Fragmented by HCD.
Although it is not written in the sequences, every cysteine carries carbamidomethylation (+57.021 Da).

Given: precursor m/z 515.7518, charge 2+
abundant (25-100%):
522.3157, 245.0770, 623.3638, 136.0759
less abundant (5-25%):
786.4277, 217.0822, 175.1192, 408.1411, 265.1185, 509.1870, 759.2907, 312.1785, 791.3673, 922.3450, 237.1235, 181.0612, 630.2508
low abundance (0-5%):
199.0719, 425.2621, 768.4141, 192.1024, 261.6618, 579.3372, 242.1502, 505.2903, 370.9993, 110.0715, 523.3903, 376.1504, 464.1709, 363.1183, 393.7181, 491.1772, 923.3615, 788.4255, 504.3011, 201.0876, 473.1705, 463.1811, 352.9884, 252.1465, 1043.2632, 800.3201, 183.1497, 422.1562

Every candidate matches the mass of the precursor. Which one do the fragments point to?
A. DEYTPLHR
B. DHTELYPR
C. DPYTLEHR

A, namely DEYTPLHR.

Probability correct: 99%
Explained peaks: y4 (522.32) | b2 (245.08) | y5 (623.36) | Y immonium (136.08) | y6 (786.43) | a2 (217.08) | y1 (175.12) | b3 (408.14) | internal-YT (265.12) | b4 (509.19) | y2 (312.18) | internal-YT-CO (237.12) | y3 (425.26) | y6-H2O (768.41) | y4²⁺ (261.66) | y4-NH3 (505.29) | H immonium (110.07) | y6²⁺ (393.72) | b4-H2O (491.18) | y4-H2O (504.30)